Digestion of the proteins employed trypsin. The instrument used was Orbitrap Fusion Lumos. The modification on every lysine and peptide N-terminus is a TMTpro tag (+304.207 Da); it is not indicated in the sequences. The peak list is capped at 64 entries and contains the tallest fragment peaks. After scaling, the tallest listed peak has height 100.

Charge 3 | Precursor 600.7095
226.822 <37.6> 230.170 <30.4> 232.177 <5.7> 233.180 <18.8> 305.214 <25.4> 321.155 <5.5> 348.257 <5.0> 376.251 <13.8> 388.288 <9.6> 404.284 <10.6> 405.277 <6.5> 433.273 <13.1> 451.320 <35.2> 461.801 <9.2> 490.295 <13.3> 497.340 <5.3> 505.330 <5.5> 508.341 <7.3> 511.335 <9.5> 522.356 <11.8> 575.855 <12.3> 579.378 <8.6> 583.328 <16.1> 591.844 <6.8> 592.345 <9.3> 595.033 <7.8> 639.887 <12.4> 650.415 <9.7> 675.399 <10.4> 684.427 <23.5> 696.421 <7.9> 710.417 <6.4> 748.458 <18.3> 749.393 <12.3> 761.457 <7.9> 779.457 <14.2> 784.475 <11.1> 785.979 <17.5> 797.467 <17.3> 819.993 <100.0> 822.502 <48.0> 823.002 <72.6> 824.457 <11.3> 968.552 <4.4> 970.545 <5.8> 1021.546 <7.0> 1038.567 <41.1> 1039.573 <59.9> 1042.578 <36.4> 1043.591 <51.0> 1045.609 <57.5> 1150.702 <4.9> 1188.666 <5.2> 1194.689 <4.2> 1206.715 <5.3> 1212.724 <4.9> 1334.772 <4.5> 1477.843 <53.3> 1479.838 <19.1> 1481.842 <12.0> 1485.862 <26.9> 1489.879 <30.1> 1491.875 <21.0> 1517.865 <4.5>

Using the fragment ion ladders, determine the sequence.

The precursor, m/z 600.7095 with charge state 3+, has neutral mass 1799.107 Da.

y series, C-terminal end first, starting from the mass of water plus a proton (19.018):
y1 451.320: +432.302 = K(+304.21)
y2 522.356: +71.036 = A
y3 650.415: +128.059 = Q
y4 779.457: +129.042 = E
The whole peptide (MH+) lies 1020.66 above the last y ion, matching an unread stretch

Series: b; read from: N-terminus; start: a proton (1.007):
b1 433.273: +432.266 = Q with the terminal +304.21
b2 490.295: +57.022 = G
b 1150.702: +660.407 = an unread stretch
The whole peptide (MH+ - H2O) lies 631.40 above the last b ion, matching an unread stretch

From b 490.295, y 779.457 and the neutral mass: 531.37 = a gap consistent with K(+304.21) + V

These steps get as far as QG<gap 531.37>EQAK, leaving the gaps open.

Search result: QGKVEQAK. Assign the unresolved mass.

K[TMTpro]V accounts for the 531.37 gap (calc. 531.371).
Whole peptide: calculated 1799.109 Da, measured 1799.107.

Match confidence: 0.99
Marked peaks: y1+ 451.320 | tag ion 305.214 | y7++ 684.427 | y4+ 779.457 | b2+ 490.295 | b1+ 433.273 | b6++ 639.887 | b5++ 575.855 | y2+ 522.356 | b7++ 675.399 | y3+ 650.415 | b4++ 511.335 | b3++ 461.801 | p-NH3+++ 595.033 | a1+ 405.277 | y2-NH3+ 505.330 | b5+ 1150.702